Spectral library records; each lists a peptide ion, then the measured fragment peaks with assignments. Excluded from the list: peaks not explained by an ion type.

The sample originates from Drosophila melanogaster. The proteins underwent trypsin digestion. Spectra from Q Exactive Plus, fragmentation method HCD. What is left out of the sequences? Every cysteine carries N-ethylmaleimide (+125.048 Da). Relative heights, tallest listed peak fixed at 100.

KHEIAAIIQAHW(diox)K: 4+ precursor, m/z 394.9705
	110.072 / 65 <Imm-H>
	129.102 / 62 <y1-H2O>
	147.113 / 40 <y1>
	157.134 / 85 <int IA-CO>
	185.128 / 50 <int IA>
	242.150 / 24 <int IQ>
	249.135 / 59 <b2-NH3>
	256.166 / 24 <int IAA>
	348.156 / 23 <y2-NH3>
	365.182 / 32 <y2>
	377.193 / 27 <b3-H2O>
	378.177 / 40 <b3-NH3>
	407.714 / 73 <y6++>
	464.256 / 41 <y7++>
	491.261 / 31 <b4-NH3>
	499.774 / 43 <y8++>
	502.240 / 53 <y3>
	535.294 / 31 <y9++>
	573.279 / 86 <y4>
	684.310 / 48 <y5-NH3>
	701.337 / 64 <y5>
	814.420 / 100 <y6>
P(correct): 0.90

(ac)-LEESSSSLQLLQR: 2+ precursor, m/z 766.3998
	128.107 / 100 <a1>
	173.129 / 24 <int SL-CO>
	175.119 / 80 <y1>
	199.181 / 42 <int LL-CO>
	201.124 / 31 <int SL>
	217.082 / 21 <int ES>
	227.175 / 23 <int LL>
	257.150 / 65 <a2>
	267.134 / 33 <b2-H2O>
	285.144 / 79 <b2>
	303.178 / 35 <y2>
	414.187 / 37 <b3>
	416.261 / 38 <y3>
	529.346 / 28 <y4>
	657.405 / 39 <y5>
	770.489 / 29 <y6>
	857.521 / 45 <y7>
	944.553 / 56 <y8>
	1031.587 / 56 <y9>
	1118.618 / 92 <y10>
	1247.658 / 97 <y11>
	1376.702 / 21 <y12>
P(correct): 0.85

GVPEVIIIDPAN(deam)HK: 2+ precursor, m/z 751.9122
	110.072 / 20 <Imm-H>
	129.103 / 50 <a2>
	130.086 / 15 <y1-NH3>
	147.113 / 26 <y1>
	199.108 / 18 <int PE-CO>
	227.103 / 89 <int PE>
	254.150 / 35 <b3>
	284.173 / 29 <y2>
	326.171 / 94 <int VPE>
	439.255 / 48 <int PEVI>
	454.267 / 15 <a5>
	482.262 / 26 <b5>
	552.340 / 28 <int PEVII>
	567.289 / 84 <y5>
	673.870 / 100 <y12++>
	682.316 / 29 <y6>
	795.400 / 52 <y7>
	908.485 / 67 <y8>
	1021.569 / 67 <y9>
	1120.638 / 23 <y10>
P(correct): 0.90